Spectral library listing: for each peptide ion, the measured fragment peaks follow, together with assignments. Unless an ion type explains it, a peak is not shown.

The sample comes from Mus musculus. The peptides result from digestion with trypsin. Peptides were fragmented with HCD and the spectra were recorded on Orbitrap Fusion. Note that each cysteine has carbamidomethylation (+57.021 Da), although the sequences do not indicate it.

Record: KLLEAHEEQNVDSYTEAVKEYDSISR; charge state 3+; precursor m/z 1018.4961
  175.118 / 13 y1+
  302.135 / 11 internal-VDS
  462.269 / 63 y4+
  499.251 / 14 y8++
  539.788 / 9 b9++
  555.340 / 10 b5+
  577.295 / 15 y5+
  596.803 / 21 b10++
  646.343 / 9 b11++
  648.830 / 10 y11++
  692.407 / 21 b6+
  695.331 / 10 b12-NH3++
  703.853 / 20 b12++
  738.859 / 8 b13-NH3++
  740.359 / 44 y6+
  747.370 / 17 b13++
  824.405 / 14 y14++
  869.404 / 77 y7+
  879.423 / 9 b15++
  950.488 / 11 b8+
  979.495 / 9 y8-H2O+
  979.961 / 11 y17-NH3++
  997.496 / 100 y8+
  1078.558 / 13 b9+
  1079.546 / 12 y9-NH3+
  1096.560 / 44 y9+
  1167.590 / 43 y10+
  1192.579 / 12 b10+
  1278.646 / 10 y11-H2O+
  1291.651 / 12 b11+
  1296.642 / 26 y11+
  1397.695 / 32 y12+
  1406.653 / 12 y24++
  1647.790 / 14 y14+
How sure: 0.99